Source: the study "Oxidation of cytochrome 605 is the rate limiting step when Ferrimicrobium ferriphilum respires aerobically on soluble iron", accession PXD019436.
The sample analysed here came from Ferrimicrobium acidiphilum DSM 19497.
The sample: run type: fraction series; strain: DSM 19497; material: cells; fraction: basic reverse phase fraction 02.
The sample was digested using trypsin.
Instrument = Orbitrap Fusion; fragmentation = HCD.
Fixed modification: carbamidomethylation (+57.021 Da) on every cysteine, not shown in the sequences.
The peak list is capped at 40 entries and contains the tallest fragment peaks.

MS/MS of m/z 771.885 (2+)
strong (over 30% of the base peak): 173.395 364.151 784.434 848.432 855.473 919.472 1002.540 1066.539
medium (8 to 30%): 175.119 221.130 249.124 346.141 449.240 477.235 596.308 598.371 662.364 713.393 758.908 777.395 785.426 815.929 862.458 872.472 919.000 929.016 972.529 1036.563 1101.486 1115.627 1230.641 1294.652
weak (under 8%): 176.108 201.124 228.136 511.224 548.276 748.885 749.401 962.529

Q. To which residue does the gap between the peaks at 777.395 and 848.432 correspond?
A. The step is 71.037; alanine (A) has residue mass 71.037 and matches it.

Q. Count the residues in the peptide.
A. 14 residues.

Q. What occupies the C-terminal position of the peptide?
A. Arginine (R)

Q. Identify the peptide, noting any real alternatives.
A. FTDLFAADM[+15.9949]AAVVR, high

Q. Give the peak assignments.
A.
919.47: y9
1066.54: y10
855.47: y9-CH4SO
848.43: y8
364.15: b3
1002.54: y10-CH4SO
784.43: y8-CH4SO
346.14: b3-H2O
777.40: y7
1294.65: y12
477.24: b4
449.24: a4
175.12: y1
713.39: y7-CH4SO
221.13: a2
249.12: b2
598.37: y6-CH4SO
1115.63: y11-CH4SO
662.36: y6

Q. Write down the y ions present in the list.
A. y1, y6, y7, y8, y9, y10 and y12.